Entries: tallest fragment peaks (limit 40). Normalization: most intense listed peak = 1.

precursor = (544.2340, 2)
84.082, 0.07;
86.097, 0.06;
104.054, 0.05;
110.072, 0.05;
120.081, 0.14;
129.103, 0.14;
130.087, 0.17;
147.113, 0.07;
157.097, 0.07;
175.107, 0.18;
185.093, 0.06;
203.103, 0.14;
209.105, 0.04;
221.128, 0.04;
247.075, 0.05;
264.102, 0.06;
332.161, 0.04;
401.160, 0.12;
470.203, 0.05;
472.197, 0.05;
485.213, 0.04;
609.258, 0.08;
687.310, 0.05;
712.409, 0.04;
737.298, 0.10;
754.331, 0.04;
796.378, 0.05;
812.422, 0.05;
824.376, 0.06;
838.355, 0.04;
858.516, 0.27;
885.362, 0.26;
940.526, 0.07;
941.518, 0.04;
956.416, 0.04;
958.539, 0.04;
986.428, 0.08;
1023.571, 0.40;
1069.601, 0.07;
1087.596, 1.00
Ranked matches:
#1 TTFEHAHNM (99%)
Chemical formula: C46H66N14O15S
Calculated monoisotopic mass: 1086.4553 Da
Matched intensity: 35%
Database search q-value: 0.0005
Protein: Elongation factor 2 (EEF2, P13639)
Location: 486-494
Species: Homo sapiens
Residues whose order the peaks leave open: F3-E4, N8-M9
Annotated peaks:
104.054	Imm-M
110.072	Imm-H
120.081	Imm-F
175.107	a2
185.093	b2-H2O
203.103	b2
247.075	y2-NH3
264.102	y2
332.161	b3-H2O
401.160	y3
472.197	y4
485.213	int. FEHA
609.258	y5
687.310	b6
796.378	a7
824.376	b7
885.362	y7
986.428	y8

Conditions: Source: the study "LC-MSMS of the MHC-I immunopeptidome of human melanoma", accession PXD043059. The biological material was derived from Homo sapiens. Sample details: extract: MHC class I immunoprecipitated peptides. Undigested sample; no protease applied. Spectra from orbitrap.